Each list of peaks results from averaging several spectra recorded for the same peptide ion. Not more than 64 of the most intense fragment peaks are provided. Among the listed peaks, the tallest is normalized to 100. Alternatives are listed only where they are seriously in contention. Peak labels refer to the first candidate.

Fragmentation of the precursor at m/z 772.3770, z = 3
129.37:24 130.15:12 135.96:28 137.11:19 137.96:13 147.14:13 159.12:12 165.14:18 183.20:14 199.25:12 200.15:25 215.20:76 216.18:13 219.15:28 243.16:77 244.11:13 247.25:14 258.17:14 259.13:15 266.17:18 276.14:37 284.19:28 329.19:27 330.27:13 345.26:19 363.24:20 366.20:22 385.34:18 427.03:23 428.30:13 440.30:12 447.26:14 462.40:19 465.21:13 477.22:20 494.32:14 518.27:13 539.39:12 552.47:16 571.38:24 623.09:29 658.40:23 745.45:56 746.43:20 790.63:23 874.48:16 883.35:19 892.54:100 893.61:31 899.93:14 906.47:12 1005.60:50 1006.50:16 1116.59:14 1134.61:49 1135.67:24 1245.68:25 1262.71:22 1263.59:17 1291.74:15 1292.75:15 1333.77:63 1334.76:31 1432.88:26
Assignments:
  147.14 y1
  284.19 y2
  385.34 y3
  571.38 y4
  658.40 y5
  745.45 y6
  892.54 y7
  1005.60 y8
  1134.61 y9
  1262.71 y10
  1333.77 y11
  1432.88 y12
  790.63 y13 2+
  899.93 y15 2+
  243.16 b2
  518.27 b4
  883.35 b7
  266.17 y2-H2O
  874.48 y7-H2O
  1116.59 y9-H2O
  1245.68 y10-NH3
  215.20 a2
  159.12 immonium W
  746.43 y6 M+1
  893.61 y7 M+1
  1006.50 y8 M+1
  1135.67 y9 M+1
  1263.59 y10 M+1
  1334.76 y11 M+1
Putative peptide: LEFQSMFVAQEIFSSWTHK
Chance of being right: 99%
Other contenders: n/a
PTMs: none
Elemental formula: C108H155N25O30S
Calculated mass: 2314.1092 Da
Share of listed intensity explained: 60%
Bond coverage: 15 of 18

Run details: Source organism: Zea mays. Precursors were fragmented using HCD. Fragment m/z values are accurate only to about 0.5.